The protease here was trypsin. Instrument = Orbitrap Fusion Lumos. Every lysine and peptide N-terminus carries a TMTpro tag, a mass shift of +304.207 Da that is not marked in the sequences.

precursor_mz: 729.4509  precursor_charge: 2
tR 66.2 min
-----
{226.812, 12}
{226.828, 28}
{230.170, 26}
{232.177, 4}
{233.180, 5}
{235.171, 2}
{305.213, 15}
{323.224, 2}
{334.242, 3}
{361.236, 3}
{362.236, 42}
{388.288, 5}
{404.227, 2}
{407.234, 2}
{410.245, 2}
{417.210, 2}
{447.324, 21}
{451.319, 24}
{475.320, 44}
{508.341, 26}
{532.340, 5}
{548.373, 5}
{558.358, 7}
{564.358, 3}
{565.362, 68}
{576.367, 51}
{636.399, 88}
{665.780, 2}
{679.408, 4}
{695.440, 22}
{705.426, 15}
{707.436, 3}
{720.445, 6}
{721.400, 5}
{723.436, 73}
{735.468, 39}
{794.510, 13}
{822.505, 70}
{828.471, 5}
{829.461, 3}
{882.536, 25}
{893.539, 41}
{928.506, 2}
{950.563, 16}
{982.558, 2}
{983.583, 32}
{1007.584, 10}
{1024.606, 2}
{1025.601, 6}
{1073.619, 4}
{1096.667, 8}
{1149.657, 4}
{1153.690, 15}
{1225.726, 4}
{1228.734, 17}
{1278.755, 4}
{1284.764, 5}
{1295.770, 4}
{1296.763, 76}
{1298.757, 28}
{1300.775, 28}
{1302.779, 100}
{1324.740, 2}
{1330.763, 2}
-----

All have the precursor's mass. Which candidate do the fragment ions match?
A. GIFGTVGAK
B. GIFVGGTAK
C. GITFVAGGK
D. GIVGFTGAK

Option C: GITFVAGGK.

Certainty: confident
Peaks accounted for: 636.399: y4, 723.436: b4, 822.505: b5, 565.362: y3, 576.367: b3, 475.320: b2, 362.236: b1, 893.539: b6, 735.468: y5, 983.583: y7, 508.341: y2, 882.536: y6, 451.319: y1, 695.440: a4, 447.324: a2, 950.563: b7, 705.426: b4-H2O, 305.213: intact tag, 794.510: a5, 1007.584: b8, 1096.667: y8, 558.358: b3-H2O, 720.445: p-H2O 2+, 548.373: a3, 334.242: a1